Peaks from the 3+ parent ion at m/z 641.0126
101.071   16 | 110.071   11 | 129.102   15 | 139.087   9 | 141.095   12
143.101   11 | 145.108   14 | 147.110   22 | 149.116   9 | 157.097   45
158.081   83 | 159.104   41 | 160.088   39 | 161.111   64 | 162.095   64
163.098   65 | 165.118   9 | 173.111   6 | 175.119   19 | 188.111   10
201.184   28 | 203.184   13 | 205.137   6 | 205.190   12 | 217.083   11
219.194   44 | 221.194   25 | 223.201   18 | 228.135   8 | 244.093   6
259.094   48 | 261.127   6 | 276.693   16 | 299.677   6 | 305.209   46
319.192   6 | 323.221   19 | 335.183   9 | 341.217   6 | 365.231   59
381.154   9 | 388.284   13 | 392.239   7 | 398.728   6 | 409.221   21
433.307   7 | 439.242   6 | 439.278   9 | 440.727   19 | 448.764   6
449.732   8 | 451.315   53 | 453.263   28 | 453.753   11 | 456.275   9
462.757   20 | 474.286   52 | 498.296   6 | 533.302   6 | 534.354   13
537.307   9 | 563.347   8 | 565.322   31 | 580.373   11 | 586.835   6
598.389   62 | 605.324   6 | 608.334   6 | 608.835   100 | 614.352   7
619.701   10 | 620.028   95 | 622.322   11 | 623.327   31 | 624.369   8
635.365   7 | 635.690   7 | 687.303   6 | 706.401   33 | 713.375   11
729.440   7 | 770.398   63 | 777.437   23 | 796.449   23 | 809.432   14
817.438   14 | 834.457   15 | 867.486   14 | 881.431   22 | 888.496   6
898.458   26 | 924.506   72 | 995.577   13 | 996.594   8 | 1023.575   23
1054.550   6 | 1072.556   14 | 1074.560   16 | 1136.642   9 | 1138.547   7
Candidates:
- K[iTRAQ8plex]FTDAGVQGDM[Oxidation]K[iTRAQ8plex], high
- [iTRAQ8plex]-KFTDAGVQGDM[Oxidation]K[iTRAQ8plex], very low
The doubt is over which residue is modified.
Modified residues: an iTRAQ 8-plex tag on K1, oxidation on M11 and an iTRAQ 8-plex tag on K12 | Formula: C69[13C]14H137N21[15N]2O26S | Calculated mass: 1920.0236 Da | Measured neutral mass: 1920.016 Da
Fragment matches (top candidate): Imm-Q (101.071), y2++ (299.677), intact tag (305.209), b3++ (341.217), b4++ (398.728), y1-H2O+ (433.307), y5-H2O++ (440.727), y5++ (449.732), y1+ (451.315), b6-H2O++ (453.753), b6++ (462.757), y2-CH4SO+ (534.354), b2-NH3+ (563.347), b2+ (580.373), y4-CH4SO+ (706.401), y3+ (713.375), y4+ (770.398), b4+ (796.449), y5-CH4SO+ (834.457), b5+ (867.486), y5-NH3+ (881.431), y5+ (898.458), b6+ (924.506), a7+ (995.577), b7+ (1023.575), y7+ (1054.550)

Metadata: In terms of species, the sample is from Phaeodactylum tricornutum. Proteins were digested with trypsin. Instrument for these spectra: LTQ Orbitrap Velos.